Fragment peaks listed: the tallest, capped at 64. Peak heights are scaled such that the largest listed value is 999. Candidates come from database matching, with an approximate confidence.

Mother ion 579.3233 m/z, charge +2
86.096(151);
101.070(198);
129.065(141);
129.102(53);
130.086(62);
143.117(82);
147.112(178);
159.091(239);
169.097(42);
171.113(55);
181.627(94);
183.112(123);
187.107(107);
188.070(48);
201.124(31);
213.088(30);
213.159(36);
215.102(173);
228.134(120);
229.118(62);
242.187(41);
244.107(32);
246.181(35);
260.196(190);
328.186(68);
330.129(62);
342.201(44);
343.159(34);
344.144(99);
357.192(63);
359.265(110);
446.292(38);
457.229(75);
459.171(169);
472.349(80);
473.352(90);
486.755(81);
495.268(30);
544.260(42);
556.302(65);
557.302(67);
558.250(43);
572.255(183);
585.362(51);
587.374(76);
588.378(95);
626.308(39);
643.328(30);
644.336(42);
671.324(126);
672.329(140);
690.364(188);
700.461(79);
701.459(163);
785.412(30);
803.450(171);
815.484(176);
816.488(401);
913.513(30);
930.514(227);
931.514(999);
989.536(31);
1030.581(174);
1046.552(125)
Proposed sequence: GAVDDLDLVIK 99%
Mods: none | Chemical formula: C51H88N12O18 | Calculated monoisotopic mass: 1156.6340 Da | Bonds covered: 9 of 10 | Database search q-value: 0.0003 | Taxon: Arabidopsis thaliana
Annotation: 147.112 (y1) | 260.196 (y2) | 359.265 (y3) | 472.349 (y4) | 587.374 (y5) | 700.461 (y6) | 815.484 (y7) | 930.514 (y8) | 129.065 (b2) | 228.134 (b3) | 343.159 (b4) | 129.102 (y1-H2O) | 130.086 (y1-NH3) | 242.187 (y2-H2O) | 101.070 (a2) | 328.186 (internal DLV) | 330.129 (internal VDD) | 342.201 (internal LDL) | 344.144 (internal DDL) | 457.229 (internal DLDL) | 459.171 (internal DDLD) | 86.096 (Imm-L/I)
Likely interfering peptide: LGWIDESIVK/2 at m/z 580.32, with 171.113 (b2) | 246.181 (y2) | 357.192 (b3) | 446.292 (y4) | 690.364 (y6) | 803.450 (y7) | 1046.552 (y9)

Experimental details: Sample: Arabidopsis thaliana. Sample details: genotype: DCS2 overexpression (YFP tag); treatment: immunoprecipitation bait DCS2 (YFP tag). The peptides come from proteins digested with trypsin. Mass spectrometer: Orbitrap Fusion. Fragmentation method: HCD.